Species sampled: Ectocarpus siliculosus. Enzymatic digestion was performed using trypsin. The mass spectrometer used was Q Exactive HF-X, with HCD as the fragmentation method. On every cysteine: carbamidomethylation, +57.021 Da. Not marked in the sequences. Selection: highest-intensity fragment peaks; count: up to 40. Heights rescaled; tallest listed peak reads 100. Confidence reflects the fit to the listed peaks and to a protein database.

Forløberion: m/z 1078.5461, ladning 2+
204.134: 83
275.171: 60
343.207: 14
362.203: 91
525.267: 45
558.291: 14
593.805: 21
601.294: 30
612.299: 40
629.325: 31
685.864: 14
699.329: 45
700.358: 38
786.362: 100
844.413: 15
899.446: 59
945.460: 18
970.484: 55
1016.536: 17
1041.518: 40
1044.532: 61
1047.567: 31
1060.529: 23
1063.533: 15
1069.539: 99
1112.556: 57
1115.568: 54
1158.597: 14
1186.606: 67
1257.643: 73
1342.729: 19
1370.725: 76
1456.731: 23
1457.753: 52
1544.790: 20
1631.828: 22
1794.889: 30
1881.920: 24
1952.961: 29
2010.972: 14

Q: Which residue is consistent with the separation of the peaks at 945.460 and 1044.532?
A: The gap equals 99.072 and corresponds to valine (V), which has a residue mass of 99.068.

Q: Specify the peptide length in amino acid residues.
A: 22 residues long.

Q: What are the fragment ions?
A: 204.134 y2, 275.171 y3, 362.203 y4, 525.267 y5, 612.299 y6, 699.329 y7, 786.362 y8, 899.446 y9, 970.484 y10, 1041.518 y11, 1112.556 y12, 1456.731 y16, 343.207 b3, 601.294 b5, 700.358 b6, 844.413 b8, 945.460 b9, 1044.532 b10, 1115.568 b11, 558.291 b11^2, 1186.606 b12, 593.805 b12^2, 1257.643 b13, 629.325 b13^2, 1370.725 b14, 685.864 b14^2, 1457.753 b15, 1544.790 b16, 1631.828 b17, 1794.889 b18, 1881.920 b19, 1952.961 b20, 1016.536 a10, 1342.729 a14, 1069.539 precursor-H2O^2

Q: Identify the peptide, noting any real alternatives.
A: VSREEVGSTVAAALSSSYSAGK
Estimated confidence: 99%
Alternative assignments: none found

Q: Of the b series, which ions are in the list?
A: b3, b5, b6, b8, b9, b10, b11, b12, b13, b14, b15, b16, b17, b18, b19 and b20.

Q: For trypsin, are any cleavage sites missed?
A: Missed after R3; count 1.